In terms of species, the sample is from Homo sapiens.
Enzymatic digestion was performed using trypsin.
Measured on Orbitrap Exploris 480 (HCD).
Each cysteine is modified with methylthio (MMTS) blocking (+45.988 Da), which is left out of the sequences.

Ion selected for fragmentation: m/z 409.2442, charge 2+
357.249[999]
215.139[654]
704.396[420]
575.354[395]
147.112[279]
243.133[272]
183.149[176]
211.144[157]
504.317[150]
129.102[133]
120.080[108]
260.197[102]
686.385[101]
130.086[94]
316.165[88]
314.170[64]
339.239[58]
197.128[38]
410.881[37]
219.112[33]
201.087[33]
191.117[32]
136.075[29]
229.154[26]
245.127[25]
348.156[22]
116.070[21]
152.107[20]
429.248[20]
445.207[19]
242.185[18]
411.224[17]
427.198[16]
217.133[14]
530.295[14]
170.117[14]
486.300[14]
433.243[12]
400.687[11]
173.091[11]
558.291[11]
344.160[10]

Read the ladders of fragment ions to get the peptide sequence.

Precursor neutral mass is 816.474 Da (m/z 409.2442, charge state 2+).

y series, C-terminal end first, starting from the mass of water plus a proton (19.018):
y1 147.112: +128.094 = K
y2 260.197: +113.085 = L/I
y3 357.249: +97.052 = P
y4 504.317: +147.068 = F
y5 575.354: +71.037 = A
y6 704.396: +129.042 = E
End of the y ladder to MH+: 113.09 = L/I

b ions, from the N-terminus, starting at a proton (1.007):
b2 243.133: +242.126 = a gap that could be E + L/I, or K + N
b3 314.170: +71.037 = A
b5 558.291: +244.121 = a gap that could be F + P, or L/I + M
MH+ minus water minus the last b ion: 241.18 = a gap that could be K + L/I

It matches LEAFPLK, which is 816.475 Da by calculation. The masses do not tell L from I, so that choice is not read from the ladders.

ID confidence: confident
Peak labels: immonium F 120.080, y1-18 129.102, y1-17 130.086, y1 147.112, internal-EA-28 173.091, internal-PL-28 183.149, internal-AF-28 191.117, internal-EA 201.087, internal-PL 211.144, a2 215.139, internal-FP-28 217.133, internal-AF 219.112, y2-18 242.185, b2 243.133, internal-FP 245.127, y2 260.197, b3 314.170, internal-AFP 316.165, y3-18 339.239, internal-EAF 348.156, y3 357.249, internal-AFPL 429.248, internal-EAFP 445.207, y4 504.317, a5 530.295, b5 558.291, y5 575.354, y6-18 686.385, y6 704.396